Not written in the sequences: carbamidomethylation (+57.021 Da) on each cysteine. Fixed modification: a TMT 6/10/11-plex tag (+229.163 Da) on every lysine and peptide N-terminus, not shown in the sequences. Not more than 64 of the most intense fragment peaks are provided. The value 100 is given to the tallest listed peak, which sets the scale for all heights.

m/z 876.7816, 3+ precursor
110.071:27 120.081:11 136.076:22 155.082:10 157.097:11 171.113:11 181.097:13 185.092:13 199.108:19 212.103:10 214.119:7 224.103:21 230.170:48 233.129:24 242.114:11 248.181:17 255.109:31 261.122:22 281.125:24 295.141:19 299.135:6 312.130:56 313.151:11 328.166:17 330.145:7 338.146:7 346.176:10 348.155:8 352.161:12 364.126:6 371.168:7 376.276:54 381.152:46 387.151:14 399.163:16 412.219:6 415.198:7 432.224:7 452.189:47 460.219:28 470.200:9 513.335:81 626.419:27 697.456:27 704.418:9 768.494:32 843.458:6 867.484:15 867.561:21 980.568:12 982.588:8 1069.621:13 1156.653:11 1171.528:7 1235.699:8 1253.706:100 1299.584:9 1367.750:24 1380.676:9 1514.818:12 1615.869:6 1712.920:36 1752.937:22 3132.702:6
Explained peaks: 230.170 intact tag | 110.071 imm(H) | 136.076 imm(Y) | 867.484 b5 | 980.568 b6 | 120.081 imm(F) | 704.418 b4 | 1380.676 y12 | 843.458 y7
Candidates, best first:
  VDLFYLHMPDHSTPVEETLR | very likely, 90%
Molecular formula: C116[13C]4H183N28[15N]O35S
Monoisotopic mass: 2627.3257 Da
Precursor error: -1.0 ppm
Explained intensity: 13%
Cleavages seen: 5 of 19
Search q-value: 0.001
Organism: Homo sapiens
Residues whose order the peaks leave open: V1-F4, H7-M8, P9-T13, P14-R20

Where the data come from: The specimen is from Homo sapiens. Sample details: material: esophageal biopsy; multiplexed: Barrett's esophagus, paired adjacent normal and non-Barrett's control biopsies. The peptides result from digestion with trypsin. Spectra were acquired on Q Exactive HF-X. The software merged each recognised isotope cluster into one peak at charge 1.